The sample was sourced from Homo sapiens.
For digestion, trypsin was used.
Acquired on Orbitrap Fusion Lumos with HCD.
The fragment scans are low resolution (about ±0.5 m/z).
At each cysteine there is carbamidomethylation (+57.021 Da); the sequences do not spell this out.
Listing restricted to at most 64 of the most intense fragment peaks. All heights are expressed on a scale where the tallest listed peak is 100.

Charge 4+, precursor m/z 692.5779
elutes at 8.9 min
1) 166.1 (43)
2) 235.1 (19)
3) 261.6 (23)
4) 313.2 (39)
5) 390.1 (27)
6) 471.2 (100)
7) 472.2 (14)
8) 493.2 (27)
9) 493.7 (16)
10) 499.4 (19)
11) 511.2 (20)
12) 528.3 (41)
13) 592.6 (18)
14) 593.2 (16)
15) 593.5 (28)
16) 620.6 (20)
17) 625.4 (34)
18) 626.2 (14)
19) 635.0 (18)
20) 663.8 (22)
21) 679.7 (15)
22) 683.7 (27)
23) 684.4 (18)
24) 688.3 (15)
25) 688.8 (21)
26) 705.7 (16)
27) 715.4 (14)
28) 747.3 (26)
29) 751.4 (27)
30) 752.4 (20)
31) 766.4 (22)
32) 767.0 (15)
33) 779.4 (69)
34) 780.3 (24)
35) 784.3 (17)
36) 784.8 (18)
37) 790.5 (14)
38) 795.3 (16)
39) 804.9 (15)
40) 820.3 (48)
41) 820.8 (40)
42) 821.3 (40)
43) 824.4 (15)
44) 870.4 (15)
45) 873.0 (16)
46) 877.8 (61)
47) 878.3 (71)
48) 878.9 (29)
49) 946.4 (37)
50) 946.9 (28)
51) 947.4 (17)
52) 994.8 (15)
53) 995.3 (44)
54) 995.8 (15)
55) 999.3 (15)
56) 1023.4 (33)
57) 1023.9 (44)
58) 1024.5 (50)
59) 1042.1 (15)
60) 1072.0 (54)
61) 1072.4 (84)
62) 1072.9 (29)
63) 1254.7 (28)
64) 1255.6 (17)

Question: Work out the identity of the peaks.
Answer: 166.1 -> y1 +F, 870.4 -> y7, 999.3 -> y8 +E, 1254.7 -> y11 +PSA, 820.3 -> y15^2+, 878.3 -> y16^2+ +D, 946.4 -> y17^2+ +H, 995.3 -> y18^2+ +P, 663.8 -> y18^3+, 1023.9 -> y19^2+ +G, 1072.4 -> y20^2+ +P, 766.4 -> y22^3+ +GP, 804.9 -> y23^3+ +D, 471.2 -> b4, 528.3 -> b5 +G, 625.4 -> b6 +P, 313.2 -> b6^2+, 779.4 -> b8 +PG, 390.1 -> b8^2+, 593.5 -> b12^2+, 511.2 -> b5-NH3, 751.4 -> a8, 688.3 -> parent-H2O^4+, 472.2 -> b4 isotope, 780.3 -> b8 isotope, 1255.6 -> y11 isotope

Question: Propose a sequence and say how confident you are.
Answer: RKADGPPGPHDGGDRPSAEARQDAYF, 99%